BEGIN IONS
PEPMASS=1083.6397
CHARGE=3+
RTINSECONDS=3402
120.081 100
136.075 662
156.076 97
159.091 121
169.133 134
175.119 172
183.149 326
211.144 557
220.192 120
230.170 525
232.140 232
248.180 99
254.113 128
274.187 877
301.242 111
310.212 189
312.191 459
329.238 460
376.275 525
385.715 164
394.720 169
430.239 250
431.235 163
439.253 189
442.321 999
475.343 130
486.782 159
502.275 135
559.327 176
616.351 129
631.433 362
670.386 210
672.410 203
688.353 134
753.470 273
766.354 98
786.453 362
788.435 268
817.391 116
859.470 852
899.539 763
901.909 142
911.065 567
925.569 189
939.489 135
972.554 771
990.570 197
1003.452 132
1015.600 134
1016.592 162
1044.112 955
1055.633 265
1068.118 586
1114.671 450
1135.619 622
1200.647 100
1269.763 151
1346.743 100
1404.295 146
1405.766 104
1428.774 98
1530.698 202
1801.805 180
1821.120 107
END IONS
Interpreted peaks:
136.075	immonium Y
230.170	cleaved tag
301.242	a1
310.212	int. IPV
329.238	b1
376.275	y1
442.321	b2
475.343	y2
631.433	y4
753.470	b5
911.065	y13²⁺
990.570	b14²⁺
1015.600	b7
1068.118	y16²⁺
1114.671	b8
1269.763	y10
1404.295	y22²⁺
1428.774	b11
1821.120	y13
Putative IDs:
1) (tmt)-VIPVDVYVPGC(cam)PPK(tmt)PEAIIDGVVK(tmt) 90%
Chemical formula: C143[13C]12H253N30[15N]3O39S
Calculated mass: 3247.8863 Da
Precursor error: +3.4 ppm
Matched intensity: 36%
Species: Oceanidesulfovibrio marinus
Observed mass: 3247.897 Da

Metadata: The sample comes from Oceanidesulfovibrio marinus. Sample details: run type: fraction series; strain: CS1; material: cells. Proteins were digested with trypsin. Setup: Q Exactive Plus, HCD.